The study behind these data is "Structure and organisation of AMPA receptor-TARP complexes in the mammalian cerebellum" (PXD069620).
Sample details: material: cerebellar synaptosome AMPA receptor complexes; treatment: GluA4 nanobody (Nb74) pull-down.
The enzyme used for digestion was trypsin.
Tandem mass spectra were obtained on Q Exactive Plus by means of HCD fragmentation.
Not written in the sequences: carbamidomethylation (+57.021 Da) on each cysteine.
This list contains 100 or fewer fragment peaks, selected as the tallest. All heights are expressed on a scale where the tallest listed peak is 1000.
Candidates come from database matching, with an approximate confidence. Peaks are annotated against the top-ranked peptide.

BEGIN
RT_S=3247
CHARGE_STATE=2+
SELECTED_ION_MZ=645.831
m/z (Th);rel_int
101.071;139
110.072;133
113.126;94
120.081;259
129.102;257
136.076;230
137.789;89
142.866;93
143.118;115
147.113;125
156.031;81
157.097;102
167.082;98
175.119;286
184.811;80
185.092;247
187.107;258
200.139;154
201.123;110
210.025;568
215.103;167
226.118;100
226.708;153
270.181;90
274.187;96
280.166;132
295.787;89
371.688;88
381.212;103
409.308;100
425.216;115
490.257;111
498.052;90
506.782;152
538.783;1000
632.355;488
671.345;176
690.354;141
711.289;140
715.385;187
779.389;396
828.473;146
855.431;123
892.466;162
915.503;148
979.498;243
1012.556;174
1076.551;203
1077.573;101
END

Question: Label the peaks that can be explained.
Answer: y1 at 175.119; a2 at 187.107; b2 at 215.103; y2 at 274.187; y9(2+) at 490.257; y10-64(2+) at 506.782; y10(2+) at 538.783; y6 at 632.355; y7 at 779.389; y8-64 at 828.473; y8 at 892.466; y9-64 at 915.503; y9 at 979.498; y10-64 at 1012.556; y10 at 1076.551

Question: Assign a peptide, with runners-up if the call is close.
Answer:
- VDPSIM(ox)GGMIVR | almost certain, 98%

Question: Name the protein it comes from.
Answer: ATP synthase peripheral stalk subunit OSCP, mitochondrial (ATP5PO, Q2EN81), residues 177 to 188; number of other genes with the same peptide: 2.

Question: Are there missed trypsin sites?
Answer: No site was missed.

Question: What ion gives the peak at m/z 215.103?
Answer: For m/z 215.103, the assignment is b2: the first 2 residues (VD), charge 1+.

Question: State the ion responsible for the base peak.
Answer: The ion y10(2+) accounts for m/z 538.783: the last 10 residues (PSIMGGMIVR), charge 2+.